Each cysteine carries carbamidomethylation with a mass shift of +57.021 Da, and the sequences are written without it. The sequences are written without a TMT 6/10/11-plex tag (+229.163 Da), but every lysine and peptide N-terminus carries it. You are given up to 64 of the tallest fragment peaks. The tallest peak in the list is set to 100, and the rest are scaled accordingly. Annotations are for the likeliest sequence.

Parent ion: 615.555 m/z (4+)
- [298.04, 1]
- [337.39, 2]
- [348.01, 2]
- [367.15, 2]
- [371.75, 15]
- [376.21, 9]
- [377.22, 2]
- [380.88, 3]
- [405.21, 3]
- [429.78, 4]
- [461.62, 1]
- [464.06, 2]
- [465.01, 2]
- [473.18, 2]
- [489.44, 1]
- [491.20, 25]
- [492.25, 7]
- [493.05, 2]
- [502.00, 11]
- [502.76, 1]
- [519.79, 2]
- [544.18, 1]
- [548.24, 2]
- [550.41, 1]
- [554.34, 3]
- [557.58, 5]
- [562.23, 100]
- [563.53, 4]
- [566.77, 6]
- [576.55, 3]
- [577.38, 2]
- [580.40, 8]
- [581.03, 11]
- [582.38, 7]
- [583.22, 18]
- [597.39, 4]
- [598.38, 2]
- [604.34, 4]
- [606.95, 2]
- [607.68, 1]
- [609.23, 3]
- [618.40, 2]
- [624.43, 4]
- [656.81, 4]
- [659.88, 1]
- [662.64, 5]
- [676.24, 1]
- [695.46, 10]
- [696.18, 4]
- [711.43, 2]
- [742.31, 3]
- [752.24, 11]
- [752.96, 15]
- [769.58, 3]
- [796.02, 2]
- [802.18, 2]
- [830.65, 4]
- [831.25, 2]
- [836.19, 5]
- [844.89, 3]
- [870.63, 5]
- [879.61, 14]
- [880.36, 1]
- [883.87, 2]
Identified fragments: 491.20 y2; 879.61 b13-H3PO4++; 502.00 b11-H3PO4+++; 752.24 b11-H3PO4++; 695.46 b15+++; 376.21 y1; 492.25 y2 M+1; 604.34 y3; 597.39 b8++; 844.89 b12++; 377.22 y1 M+1
Candidates: {"HLDVDLDRQS(+79.97)LSS(+79.97)IDK": 0.80, "HLDVDLDRQS(+79.97)LS(+79.97)SIDK": 0.10}
Protein's organism: Homo sapiens

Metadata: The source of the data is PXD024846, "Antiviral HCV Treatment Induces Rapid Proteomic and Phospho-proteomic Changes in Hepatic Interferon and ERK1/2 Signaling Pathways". The material is from Homo sapiens. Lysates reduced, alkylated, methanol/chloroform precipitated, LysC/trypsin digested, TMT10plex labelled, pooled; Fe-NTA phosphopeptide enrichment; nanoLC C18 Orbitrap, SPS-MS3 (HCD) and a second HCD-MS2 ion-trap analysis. Sample conditions: material: liver biopsy; clinical group: chronic hepatitis C virus infection; treatment: before and after direct-acting antiviral therapy mixed in TMT plex. Measured on Orbitrap Fusion. MS2 resolution: low (0.5 m/z tolerance).